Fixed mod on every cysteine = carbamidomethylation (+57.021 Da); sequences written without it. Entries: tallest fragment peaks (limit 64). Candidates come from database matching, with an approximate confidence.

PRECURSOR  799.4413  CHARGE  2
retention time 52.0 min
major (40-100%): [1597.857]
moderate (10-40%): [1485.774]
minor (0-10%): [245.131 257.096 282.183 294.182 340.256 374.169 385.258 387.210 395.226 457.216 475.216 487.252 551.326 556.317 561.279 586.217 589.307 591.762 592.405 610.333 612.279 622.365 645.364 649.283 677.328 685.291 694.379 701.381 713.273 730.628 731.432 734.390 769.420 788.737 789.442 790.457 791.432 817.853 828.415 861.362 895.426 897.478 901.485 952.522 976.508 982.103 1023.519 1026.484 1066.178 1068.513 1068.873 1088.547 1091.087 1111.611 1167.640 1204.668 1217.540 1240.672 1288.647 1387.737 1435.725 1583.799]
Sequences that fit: {"IPFETIQFAGVTFK": 0.99}
Modifications: none | Calculated mass: 1596.8552 Da | Precursor mass error: +8.0 ppm | Intensity explained: 51% | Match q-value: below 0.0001 | From protein: SMI1/KNR4 family protein (SAMN05444388_11049, A0A1M5SLN3) | Location: 22-35
Explained peaks: y2 = 294.182, y3 = 395.226, b4 = 487.252, y5 = 551.326, y10^2 = 556.317, y6 = 622.365, y12^2 = 694.379, b6 = 701.381, y13-NH3^2 = 734.390, y7 = 769.420, y8 = 897.478, b8 = 976.508, y10 = 1111.611, y11 = 1240.672, y12 = 1387.737, precursor = 1597.857

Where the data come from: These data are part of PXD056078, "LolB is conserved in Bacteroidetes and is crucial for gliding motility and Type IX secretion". Organism(s): Flavobacterium johnsoniae. The proteins underwent trypsin digestion. Acquired on timsTOF Pro.